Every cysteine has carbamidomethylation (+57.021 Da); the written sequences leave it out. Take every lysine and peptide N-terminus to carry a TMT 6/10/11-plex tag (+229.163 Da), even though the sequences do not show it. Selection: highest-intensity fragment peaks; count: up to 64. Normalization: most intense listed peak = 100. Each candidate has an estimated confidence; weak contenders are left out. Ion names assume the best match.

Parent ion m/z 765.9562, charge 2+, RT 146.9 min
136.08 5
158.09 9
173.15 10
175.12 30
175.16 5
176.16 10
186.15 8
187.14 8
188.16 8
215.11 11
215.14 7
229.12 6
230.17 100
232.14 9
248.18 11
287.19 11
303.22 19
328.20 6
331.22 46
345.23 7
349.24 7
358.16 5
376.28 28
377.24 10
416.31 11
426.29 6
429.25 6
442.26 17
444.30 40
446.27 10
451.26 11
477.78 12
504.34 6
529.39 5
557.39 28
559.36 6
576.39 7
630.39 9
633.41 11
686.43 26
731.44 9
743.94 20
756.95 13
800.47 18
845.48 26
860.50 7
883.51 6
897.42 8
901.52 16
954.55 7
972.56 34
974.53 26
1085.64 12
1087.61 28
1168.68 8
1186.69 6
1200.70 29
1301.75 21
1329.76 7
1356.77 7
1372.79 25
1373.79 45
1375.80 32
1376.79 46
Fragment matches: 175.12 -> y1 +R | 232.14 -> y2 +G | 345.23 -> y3 +I | 446.27 -> y4 +T | 559.36 -> y5 +I | 630.39 -> y6 +A | 731.44 -> y7 +T | 845.48 -> y8 +N | 974.53 -> y9 +E | 1087.61 -> y10 +L | 1200.70 -> y11 +L | 331.22 -> b1 +T | 444.30 -> b2 +L | 557.39 -> b3 +L | 686.43 -> b4 +E | 800.47 -> b5 +N | 901.52 -> b6 +T | 972.56 -> b7 +A | 1085.64 -> b8 +I | 1186.69 -> b9 +T | 158.09 -> y1-NH3 | 215.11 -> y2-NH3 | 328.20 -> y3-NH3 | 429.25 -> y4-NH3 | 426.29 -> b2-H2O | 883.51 -> b6-H2O | 954.55 -> b7-H2O | 1168.68 -> b9-H2O | 303.22 -> a1 | 416.31 -> a2 | 529.39 -> a3 | 756.95 -> p-H2O 2+ | 187.14 -> int. IT-CO | 215.14 -> int. IT | 230.17 -> intact tag
Matches:
1. TLLENTAITIGR: very high
Chemical formula: C64[13C]4H120N17[15N]O21 | Monoisotopic mass: 1529.8980 Da | Precursor error: -0.1 ppm | Explained intensity: 61% | Bond coverage: 11 of 11 | Protein's organism: Homo sapiens | Precursor neutral mass: 1529.898 Da

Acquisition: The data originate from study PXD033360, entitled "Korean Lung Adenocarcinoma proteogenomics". The biological source of the sample is Homo sapiens. The sample: material: lung tissue; clinical group: never-smoker lung adenocarcinoma without EGFR or ALK alteration; extract: tryptic peptides, high-pH reversed-phase fraction, global proteome; fraction: 10. Peptides were generated by digestion with trypsin. The mass spectrometer used was Q Exactive, with HCD as the fragmentation method.